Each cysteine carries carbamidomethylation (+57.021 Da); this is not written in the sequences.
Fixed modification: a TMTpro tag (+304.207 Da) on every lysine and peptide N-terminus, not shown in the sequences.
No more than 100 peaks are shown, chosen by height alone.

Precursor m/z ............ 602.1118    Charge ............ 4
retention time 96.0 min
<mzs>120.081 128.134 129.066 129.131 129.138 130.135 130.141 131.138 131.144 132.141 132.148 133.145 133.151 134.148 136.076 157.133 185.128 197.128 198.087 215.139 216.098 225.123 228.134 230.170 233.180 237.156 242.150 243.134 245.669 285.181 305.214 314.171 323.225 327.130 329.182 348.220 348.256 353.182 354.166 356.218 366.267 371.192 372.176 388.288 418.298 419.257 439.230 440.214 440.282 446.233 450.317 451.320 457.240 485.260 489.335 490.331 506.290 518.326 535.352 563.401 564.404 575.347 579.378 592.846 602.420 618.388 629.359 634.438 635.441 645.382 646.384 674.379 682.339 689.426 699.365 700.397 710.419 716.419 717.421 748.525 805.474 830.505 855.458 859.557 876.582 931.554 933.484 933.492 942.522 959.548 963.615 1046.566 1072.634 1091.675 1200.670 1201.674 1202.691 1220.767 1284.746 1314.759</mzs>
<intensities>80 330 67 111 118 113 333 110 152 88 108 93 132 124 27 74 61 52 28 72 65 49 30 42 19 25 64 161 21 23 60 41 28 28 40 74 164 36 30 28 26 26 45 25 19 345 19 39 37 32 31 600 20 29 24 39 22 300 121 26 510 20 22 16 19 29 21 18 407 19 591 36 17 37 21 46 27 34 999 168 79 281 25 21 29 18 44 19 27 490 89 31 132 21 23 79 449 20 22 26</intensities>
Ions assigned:
| m/z | ion |
|---|---|
| 451.320 | y1 |
| 564.404 | y2 |
| 635.441 | y3 |
| 748.525 | y4 |
| 876.582 | y5 |
| 963.615 | y6 |
| 1091.675 | y7 |
| 419.257 | b1 |
| 518.326 | b2 |
| 646.384 | b3 |
| 717.421 | b4 |
| 830.505 | b5 |
| 959.548 | b6 |
| 1072.634 | b7 |
| 1201.674 | b8 |
| 1314.759 | b9 |
| 859.557 | y5-NH3 |
| 629.359 | b3-NH3 |
| 700.397 | b4-NH3 |
| 942.522 | b6-NH3 |
| 490.331 | a2 |
| 618.388 | a3 |
| 689.426 | a4 |
| 931.554 | a6 |
| 157.133 | int AL-CO |
| 185.128 | int AL |
| 198.087 | int QS-H2O |
| 215.139 | int LE-CO |
| 216.098 | int QS |
| 225.123 | int LE-H2O |
| 228.134 | int VQ |
| 242.150 | int LQ |
| 243.134 | int LE |
| 314.171 | int ALE |
| 329.182 | int LQS |
| 353.182 | int ELQ-H2O |
| 354.166 | int EIE-H2O |
| 356.218 | int LEI |
| 371.192 | int ELQ |
| 372.176 | int EIE |
| 457.240 | int LQSQ |
| 485.260 | int LEIE |
| 305.214 | intact tag |
| 128.134 | reporter |
| 129.131 | reporter |
| 129.138 | reporter |
| 130.135 | reporter |
| 130.141 | reporter |
| 131.138 | reporter |
| 131.144 | reporter |
| 132.141 | reporter |
| 132.148 | reporter |
| 133.145 | reporter |
| 133.151 | reporter |
| 134.148 | reporter |
Peptide: NVQALEIELQSQLALK
Reliability: 0.99
Formula: C95[13C]14H187N23[15N]4O32
Precursor mass error: -0.2 ppm
Intensity explained: 80%
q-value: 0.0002
From protein: Keratin, type I cytoskeletal 10 (KRT10, P13645)
Location: 371-386
Organism: Homo sapiens
Precursor neutral mass: 2404.418 Da
Residues whose order the peaks leave open: none

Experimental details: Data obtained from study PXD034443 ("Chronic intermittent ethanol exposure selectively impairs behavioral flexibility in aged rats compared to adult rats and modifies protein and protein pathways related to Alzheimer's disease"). Sample source (organism): Rattus norvegicus. Conditions of this sample: material: hippocampus; time: aged (70 weeks old at start); tmt mix: ethanol gavage and water gavage rats; fraction: 17. Cleavage enzyme: trypsin. MS used: Q Exactive HF.